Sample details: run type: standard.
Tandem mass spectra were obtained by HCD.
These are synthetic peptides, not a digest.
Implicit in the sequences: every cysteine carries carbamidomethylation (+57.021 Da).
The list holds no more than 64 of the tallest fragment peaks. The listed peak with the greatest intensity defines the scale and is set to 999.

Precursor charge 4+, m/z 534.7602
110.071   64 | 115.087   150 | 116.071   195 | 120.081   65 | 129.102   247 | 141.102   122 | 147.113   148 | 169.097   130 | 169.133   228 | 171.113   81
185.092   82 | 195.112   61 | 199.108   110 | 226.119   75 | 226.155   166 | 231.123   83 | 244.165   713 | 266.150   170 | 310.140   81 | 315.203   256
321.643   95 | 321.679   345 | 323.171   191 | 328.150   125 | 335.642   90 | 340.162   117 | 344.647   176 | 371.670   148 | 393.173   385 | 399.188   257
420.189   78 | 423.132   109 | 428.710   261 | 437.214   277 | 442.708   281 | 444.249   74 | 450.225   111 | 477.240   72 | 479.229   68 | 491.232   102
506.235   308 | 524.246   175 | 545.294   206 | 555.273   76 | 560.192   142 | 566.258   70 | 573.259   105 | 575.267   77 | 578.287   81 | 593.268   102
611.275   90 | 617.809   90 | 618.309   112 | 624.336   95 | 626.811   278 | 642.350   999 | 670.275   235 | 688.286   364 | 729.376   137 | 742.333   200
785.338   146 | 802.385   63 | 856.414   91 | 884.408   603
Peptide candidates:
  KHCFDPVPPAGNSSPTEAPK, probability 0.99
Elemental formula: C93H142N26O30S
Intensity explained: 78%
Bond coverage: 12 of 19
Stretches of unproven order: K1-F4, P9-S13
Peak labels:
110.071   64 <imm H> | 115.087   150 <unassigned> | 116.071   195 <unassigned> | 120.081   65 <imm F> | 129.102   247 <y1-H2O+> | 141.102   122 <internal PA-CO> | 147.113   148 <y1+> | 169.097   130 <internal PA> | 169.133   228 <unassigned> | 171.113   81 <internal PT-CO>
185.092   82 <internal SP> | 195.112   61 <internal PP> | 199.108   110 <internal PT> | 226.119   75 <internal PAG> | 226.155   166 <y2-H2O+> | 231.123   83 <unassigned> | 244.165   713 <y2+> | 266.150   170 <internal PPA> | 310.140   81 <internal PTE-H2O> | 315.203   256 <y3+>
321.643   95 <unassigned> | 321.679   345 <y6++> | 323.171   191 <internal PPAG> | 328.150   125 <internal PTE> | 335.642   90 <b5-H2O++> | 340.162   117 <internal PAGN> | 344.647   176 <b5++> | 371.670   148 <unassigned> | 393.173   385 <b6++> | 399.188   257 <internal PTEA>
420.189   78 <unassigned> | 423.132   109 <internal CFD> | 428.710   261 <unassigned> | 437.214   277 <internal PPAGN> | 442.708   281 <b7++> | 444.249   74 <y4+> | 450.225   111 <unassigned> | 477.240   72 <unassigned> | 479.229   68 <unassigned> | 491.232   102 <b8++>
506.235   308 <unassigned> | 524.246   175 <internal PPAGNS> | 545.294   206 <y5+> | 555.273   76 <unassigned> | 560.192   142 <internal HCFD> | 566.258   70 <unassigned> | 573.259   105 <b4+> | 575.267   77 <unassigned> | 578.287   81 <y12++> | 593.268   102 <unassigned>
611.275   90 <unassigned> | 617.809   90 <y13-H2O++> | 618.309   112 <y13-H2O++ isotope> | 624.336   95 <y6-H2O+> | 626.811   278 <y13++> | 642.350   999 <y6+> | 670.275   235 <b5-H2O+> | 688.286   364 <b5+> | 729.376   137 <y7+> | 742.333   200 <unassigned>
785.338   146 <b6+> | 802.385   63 <unassigned> | 856.414   91 <a7+> | 884.408   603 <b7+>